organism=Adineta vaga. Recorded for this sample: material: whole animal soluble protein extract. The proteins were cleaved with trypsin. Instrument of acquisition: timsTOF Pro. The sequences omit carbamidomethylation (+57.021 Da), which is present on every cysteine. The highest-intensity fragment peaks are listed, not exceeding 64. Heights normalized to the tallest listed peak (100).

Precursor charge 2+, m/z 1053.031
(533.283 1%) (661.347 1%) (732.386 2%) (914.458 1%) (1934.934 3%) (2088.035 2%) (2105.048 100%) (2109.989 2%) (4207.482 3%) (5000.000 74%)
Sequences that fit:
  IGPQHQAGSDSLMTGLAFFK | about even
Measured neutral mass: 2104.047 Da
What each peak is: b5 (533.283), b6 (661.347), b7 (732.386), y18 (1934.934), prec (2105.048)